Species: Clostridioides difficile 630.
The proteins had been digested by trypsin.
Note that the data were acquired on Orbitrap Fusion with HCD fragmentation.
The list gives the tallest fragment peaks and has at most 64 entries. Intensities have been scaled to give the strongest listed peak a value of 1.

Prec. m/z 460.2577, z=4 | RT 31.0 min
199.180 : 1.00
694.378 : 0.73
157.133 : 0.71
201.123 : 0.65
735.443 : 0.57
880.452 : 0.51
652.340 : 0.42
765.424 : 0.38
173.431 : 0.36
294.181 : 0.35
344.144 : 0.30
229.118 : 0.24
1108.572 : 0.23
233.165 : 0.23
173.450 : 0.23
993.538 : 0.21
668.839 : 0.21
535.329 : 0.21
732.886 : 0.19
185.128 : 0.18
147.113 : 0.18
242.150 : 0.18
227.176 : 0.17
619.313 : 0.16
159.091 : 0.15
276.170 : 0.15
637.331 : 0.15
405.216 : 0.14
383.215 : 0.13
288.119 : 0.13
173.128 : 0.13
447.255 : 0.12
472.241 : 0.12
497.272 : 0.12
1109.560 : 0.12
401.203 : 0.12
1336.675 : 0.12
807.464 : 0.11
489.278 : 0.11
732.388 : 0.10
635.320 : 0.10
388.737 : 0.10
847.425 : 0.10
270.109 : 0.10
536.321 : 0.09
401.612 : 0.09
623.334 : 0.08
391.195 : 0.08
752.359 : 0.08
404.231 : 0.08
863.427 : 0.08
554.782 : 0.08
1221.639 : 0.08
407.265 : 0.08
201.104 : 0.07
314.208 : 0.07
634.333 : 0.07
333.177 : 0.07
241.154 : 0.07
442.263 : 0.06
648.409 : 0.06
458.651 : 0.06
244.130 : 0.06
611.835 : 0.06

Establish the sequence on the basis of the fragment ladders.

The 4+ precursor at m/z 460.2577 corresponds to a neutral mass of 1837.002 Da.

Reading from the C-terminal end, the y series starts at water plus a proton (19.018):
y1 147.113: +128.095 = K
y 333.177: +186.064 = possibly W, or A + D, or E + G (order not shown)
y 489.278: +156.101 = R
y 652.340: +163.062 = Y
y 765.424: +113.084 = L/I
y 880.452: +115.028 = D
y 993.538: +113.086 = L/I
y 1108.572: +115.034 = D
y 1221.639: +113.067 = L/I
y 1336.675: +115.036 = D
MH+ minus the last y ion: 501.33 = residues not identified by this step

Sequence with mass gaps: [501.33]DLDLDLYR[186.064]K. Any L could be I.

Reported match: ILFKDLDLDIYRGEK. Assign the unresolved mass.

ILFK weighs 501.332, for the gap of 501.33.
GE weighs 186.064, for the gap of 186.064.
Whole peptide: calculated 1836.999 Da, measured 1837.002.

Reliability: 99%
Fragment matches: {"y1": 147.113, "y3": 333.177, "y4": 489.278, "y5": 652.340, "y6": 765.424, "y6++": 383.215, "y7": 880.452, "y8": 993.538, "y8++": 497.272, "y9": 1108.572, "y9++": 554.782, "y10": 1221.639, "y11": 1336.675, "y11++": 668.839, "y12++": 732.886, "b2": 227.176, "y5-H2O": 634.333, "y5-NH3": 635.320, "y7-NH3": 863.427, "a2": 199.180, "int. DLD": 344.144, "int. FKD": 391.195, "int. KDLD": 472.241}